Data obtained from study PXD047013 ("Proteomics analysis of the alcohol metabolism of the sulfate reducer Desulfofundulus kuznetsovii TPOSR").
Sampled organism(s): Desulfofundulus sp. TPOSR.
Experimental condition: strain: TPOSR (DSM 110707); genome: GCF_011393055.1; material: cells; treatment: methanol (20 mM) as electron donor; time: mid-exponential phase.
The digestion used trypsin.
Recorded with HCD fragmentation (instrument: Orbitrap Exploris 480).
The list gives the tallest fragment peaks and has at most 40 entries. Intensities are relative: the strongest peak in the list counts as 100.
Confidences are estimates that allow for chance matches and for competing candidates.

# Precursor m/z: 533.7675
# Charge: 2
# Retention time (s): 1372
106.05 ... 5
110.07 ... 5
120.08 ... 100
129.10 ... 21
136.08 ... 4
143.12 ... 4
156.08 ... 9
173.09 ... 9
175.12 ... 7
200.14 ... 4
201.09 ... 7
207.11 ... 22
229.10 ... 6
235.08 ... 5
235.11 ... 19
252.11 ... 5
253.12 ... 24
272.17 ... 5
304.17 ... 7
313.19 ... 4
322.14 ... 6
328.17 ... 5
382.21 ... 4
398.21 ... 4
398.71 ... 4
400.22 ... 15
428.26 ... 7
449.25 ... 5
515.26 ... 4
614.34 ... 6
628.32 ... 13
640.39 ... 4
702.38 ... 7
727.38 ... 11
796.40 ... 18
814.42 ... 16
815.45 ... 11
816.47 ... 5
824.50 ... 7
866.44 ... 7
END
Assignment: AEKAPMVSFS
Confidence: 99%
Formula: C47H75N11O15S | Calculated mass: 1065.5165 Da | Matched intensity: 63% | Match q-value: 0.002 | Neutral mass: 1065.520 Da | Specificity: one end was not made by the enzyme
Peak identities: 106.05 [y1+] | 253.12 [y2+] | 866.44 [y8+] | 201.09 [b2+] | 400.22 [b4+] | 628.32 [b6+] | 727.38 [b7+] | 814.42 [b8+] | 235.11 [y2-H2O+] | 322.14 [y3-H2O+] | 382.21 [b4-H2O+] | 796.40 [b8-H2O+] | 398.71 [b8-H2O++] | 173.09 [a2+] | 200.14 [KA internal] | 229.10 [PM internal] | 328.17 [PMV internal] | 120.08 [imm. F]